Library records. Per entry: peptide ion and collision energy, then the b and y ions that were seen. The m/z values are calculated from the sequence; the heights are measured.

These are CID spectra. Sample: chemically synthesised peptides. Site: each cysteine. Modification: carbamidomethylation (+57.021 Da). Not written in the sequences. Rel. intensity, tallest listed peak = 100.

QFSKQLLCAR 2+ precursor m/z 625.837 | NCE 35
406.187=40 y3
488.274=20 y8++
519.271=40 y4
632.355=40 y5
760.413=100 y6
975.540=40 y8

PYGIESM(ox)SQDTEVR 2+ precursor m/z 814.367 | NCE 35
261.123=13 b2
274.187=25 y2
318.145=31 b3
403.230=49 y3
431.229=24 b4
504.278=57 y4
534.735=5 y9++
560.271=34 b5
599.256=2 y10++
619.305=32 y5
647.304=10 b6
655.798=3 y11++
684.309=8 y12++
747.363=21 y6
765.841=14 y13++
794.339=8 b7
834.395=63 y7
881.371=3 b8
981.431=26 y8
1009.430=7 b9
1068.463=100 y9
1124.456=37 b10
1197.505=84 y10
1225.504=3 b11
1310.589=10 y11
1354.547=10 b12
1367.611=44 y12
1453.615=9 b13
1530.674=3 y13

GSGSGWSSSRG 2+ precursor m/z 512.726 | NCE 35
202.082=2 b3
232.140=3 y2
289.114=8 b4
319.172=28 y3
340.162=6 y6++
346.136=7 b5
368.672=3 y7++
406.204=58 y4
412.188=7 y8++
440.699=59 y9++
475.210=28 b10++
484.215=16 y10++
493.237=100 y5
532.215=12 b6
619.247=9 b7
679.316=44 y6
706.279=5 b8
736.337=44 y7
793.311=1 b9
823.369=10 y8
880.391=10 y9

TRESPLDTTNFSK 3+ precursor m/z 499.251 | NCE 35
234.145=9 y2
286.145=67 b5++
342.687=100 b6++
349.179=18 y6++
381.213=6 y3
400.201=64 b7++
406.693=27 y7++
450.725=27 b8++
474.231=30 b4
511.761=3 y9++
596.304=24 y5
631.804=12 b11++
675.320=15 b12++
684.367=39 b6
697.352=30 y6
799.394=9 b7
812.378=36 y7

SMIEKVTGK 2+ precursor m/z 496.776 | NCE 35
147.113=1 y1
204.134=6 y2
219.080=33 b2
305.182=13 y3
332.164=8 b3
387.740=87 y7++
404.250=17 y4
453.260=23 y8++
461.206=8 b4
532.345=34 y5
589.301=3 b5
661.388=76 y6
688.370=10 b6
774.472=100 y7
789.417=8 b7
846.439=4 b8

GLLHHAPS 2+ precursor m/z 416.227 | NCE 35
171.113=7 b2
203.103=73 y2
274.140=13 y3
274.632=5 y5++
284.197=4 b3
315.180=9 b6++
331.174=48 y6++
363.706=53 b7++
387.716=5 y7++
411.199=4 y4
421.256=2 b4
548.258=23 y5
558.315=16 b5
629.352=100 b6
661.342=20 y6